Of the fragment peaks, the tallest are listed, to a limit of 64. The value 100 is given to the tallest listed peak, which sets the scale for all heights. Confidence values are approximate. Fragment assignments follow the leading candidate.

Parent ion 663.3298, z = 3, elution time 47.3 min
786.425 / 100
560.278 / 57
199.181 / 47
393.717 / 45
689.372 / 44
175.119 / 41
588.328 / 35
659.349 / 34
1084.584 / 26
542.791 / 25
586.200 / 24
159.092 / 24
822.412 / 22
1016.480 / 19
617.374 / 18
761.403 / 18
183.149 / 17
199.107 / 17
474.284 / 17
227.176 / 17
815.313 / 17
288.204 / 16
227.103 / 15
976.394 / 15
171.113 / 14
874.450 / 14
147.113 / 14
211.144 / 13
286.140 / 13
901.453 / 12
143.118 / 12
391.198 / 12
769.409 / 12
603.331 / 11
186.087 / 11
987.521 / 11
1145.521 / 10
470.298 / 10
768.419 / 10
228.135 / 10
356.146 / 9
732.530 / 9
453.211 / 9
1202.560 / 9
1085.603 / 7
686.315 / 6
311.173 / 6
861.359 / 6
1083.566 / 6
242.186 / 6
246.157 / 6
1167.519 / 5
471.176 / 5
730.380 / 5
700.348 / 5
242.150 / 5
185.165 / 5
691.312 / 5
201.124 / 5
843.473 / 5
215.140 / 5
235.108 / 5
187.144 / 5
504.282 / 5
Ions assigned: 175.119 -> y1, 288.204 -> y2, 474.284 -> y3, 588.328 -> y4, 689.372 -> y5, 786.425 -> y6, 393.717 -> y6++, 901.453 -> y7, 1016.480 -> y8, 1145.521 -> y9, 686.315 -> y11++, 227.176 -> b2, 470.298 -> b4, 617.374 -> b5, 843.473 -> b7, 1202.560 -> b10, 768.419 -> y6-H2O, 769.409 -> y6-NH3, 199.181 -> a2, 171.113 -> internal PT-CO, 199.107 -> internal PT, 227.103 -> internal PE, 242.186 -> internal LK, 356.146 -> internal PEE, 391.198 -> internal KDF, 471.176 -> internal PEED, 504.282 -> internal LKDF, 586.200 -> internal PEEDD, 159.092 -> imm(W)
Candidate sequences:
- ILKDFPEEDDPTNWLR	very high, 99%
Modifications: none
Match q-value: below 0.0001
Protein match: Neutrophil cytosol factor 4 (NCF4, Q15080)
Residues: 226-241
Species: Homo sapiens
Observed mass: 1986.968 Da
Order not shown by the fragments: K3-D4, P6-E7

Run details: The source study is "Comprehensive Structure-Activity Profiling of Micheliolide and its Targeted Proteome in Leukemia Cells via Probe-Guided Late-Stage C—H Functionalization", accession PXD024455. Sample: Homo sapiens. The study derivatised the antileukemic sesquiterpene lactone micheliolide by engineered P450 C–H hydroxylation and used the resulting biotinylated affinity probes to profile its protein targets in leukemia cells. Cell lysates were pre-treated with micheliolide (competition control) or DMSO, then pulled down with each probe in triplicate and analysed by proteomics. Sample conditions: strain: M9-ENL1; material: cell lysate; extract: neutravidin pull-down with biotinylated micheliolide probe. The sample was digested using trypsin. MS instrument: Q Exactive Plus | fragmentation: HCD.